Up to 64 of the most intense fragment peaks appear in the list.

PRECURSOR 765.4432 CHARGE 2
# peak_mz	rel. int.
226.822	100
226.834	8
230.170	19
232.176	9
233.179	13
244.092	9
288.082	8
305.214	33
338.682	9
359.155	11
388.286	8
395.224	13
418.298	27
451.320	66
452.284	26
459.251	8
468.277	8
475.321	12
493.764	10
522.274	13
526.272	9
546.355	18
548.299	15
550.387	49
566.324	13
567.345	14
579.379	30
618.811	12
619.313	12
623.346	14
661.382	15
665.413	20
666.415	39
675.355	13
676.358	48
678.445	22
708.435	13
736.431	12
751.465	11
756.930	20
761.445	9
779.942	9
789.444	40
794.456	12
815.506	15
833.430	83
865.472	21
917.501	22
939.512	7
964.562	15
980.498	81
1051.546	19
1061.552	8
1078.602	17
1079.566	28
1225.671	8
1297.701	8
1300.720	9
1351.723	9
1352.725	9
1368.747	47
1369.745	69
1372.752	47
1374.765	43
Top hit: [+304.2071]-FNGLEDVK[+304.2071]
Assignment confidence: 0.99
Lower-ranked matches: nothing close
Modifications: a TMTpro tag on the N-terminus and a TMTpro tag on K8; Formula: C57[13C]14H114N12[15N]4O20; Theoretical neutral mass: 1528.8746 Da; Precursor error: -1.8 ppm; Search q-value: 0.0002; From protein: Translocation and assembly module TamB C-terminal domain-containing protein (Bd2494, Q6MKB2); Location: 290-297; Species: Bdellovibrio bacteriovorus; Order not fixed by the main ion series: none
Fragment assignments:
451.320 y1
550.387 y2
665.413 y3
794.456 y4
964.562 y6
1078.602 y7
452.284 b1
566.324 b2
623.346 b3
736.431 b4
865.472 b5
980.498 b6
1079.566 b7
1061.552 b7-H2O
708.435 a4
756.930 p-NH3(2+)
305.214 whole tag
Looks chimeric with: [+304.2071]-LGADGDFAQGYVIAHEVGHHVQK[+304.2071], charge 4, m/z 764.91; its peaks: b2 475.321, b3 546.355, y2 579.379, b4 661.382, y3 678.445, y4 815.506, b6 833.430

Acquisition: Biological source: Bdellovibrio bacteriovorus HD100. Recorded for this sample: strain: HD100 and K-12 MG1655; material: cell pellet; genotype: wild type; medium: Ca/HEPES buffer. Proteolysis was carried out with trypsin. Note that the instrument was Orbitrap Fusion Lumos.